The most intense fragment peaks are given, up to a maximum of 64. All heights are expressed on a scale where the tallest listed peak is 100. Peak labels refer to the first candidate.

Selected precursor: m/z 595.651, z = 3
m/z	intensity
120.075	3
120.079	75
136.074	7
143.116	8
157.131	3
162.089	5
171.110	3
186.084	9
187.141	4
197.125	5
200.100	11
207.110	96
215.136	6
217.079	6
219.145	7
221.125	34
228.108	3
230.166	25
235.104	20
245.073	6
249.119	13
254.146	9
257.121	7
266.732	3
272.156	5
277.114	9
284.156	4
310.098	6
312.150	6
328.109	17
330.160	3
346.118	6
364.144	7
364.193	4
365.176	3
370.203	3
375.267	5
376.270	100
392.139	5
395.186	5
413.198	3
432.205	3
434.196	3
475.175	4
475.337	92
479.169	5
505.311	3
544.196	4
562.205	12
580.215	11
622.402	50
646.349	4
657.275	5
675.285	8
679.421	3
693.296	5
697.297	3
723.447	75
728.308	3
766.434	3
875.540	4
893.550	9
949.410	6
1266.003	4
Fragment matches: 376.270 -> y1; 475.337 -> y2; 622.402 -> y3; 723.447 -> y4; 893.550 -> y6; 235.104 -> b2; 364.144 -> b3; 479.169 -> b4; 580.215 -> b5; 693.296 -> b6; 949.410 -> b9; 875.540 -> y6-18; 562.205 -> b5-18; 675.285 -> b6-18; 207.110 -> a2; 143.116 -> int. GI-28; 171.110 -> int. GI; 186.084 -> int. QG; 187.141 -> int. TI-28; 197.125 -> int. TI-18; 200.100 -> int. AQ; 215.136 -> int. TI; 217.079 -> int. DT; 221.125 -> int. TF-28; 245.073 -> int. ED; 249.119 -> int. TF; 254.146 -> int. GIT-18; 257.121 -> int. AQG; 272.156 -> int. GIT; 277.114 -> int. FE; 312.150 -> int. DTI-18; 328.109 -> int. EDT-18; 330.160 -> int. DTI; 346.118 -> int. EDT; 370.203 -> int. IAQG; 392.139 -> int. FED; 120.079 -> imm(F); 230.166 -> cleaved tag
Putative peptide: SFEDTIAQGITFVK(+229.16) (very strong, 99%)
Chemical formula: C79[13C]4H130N17[15N]O25; Calculated mass: 1783.9559 Da; Bond coverage: 11 of 13; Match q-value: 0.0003; From protein: Thioredoxin domain-containing protein 5 (Txndc5, Q91W90); Protein positions: 316-329; Observed mass: 1783.931 Da; Order not fixed by the main ion series: S1-F2, A7-Q8

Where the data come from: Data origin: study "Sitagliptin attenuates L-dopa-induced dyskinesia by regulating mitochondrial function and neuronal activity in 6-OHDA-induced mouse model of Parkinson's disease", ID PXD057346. The analysed material came from Mus musculus. Cleavage enzyme: trypsin. The peptide ions were fragmented by HCD; the mass spectrometer was Orbitrap Exploris 240.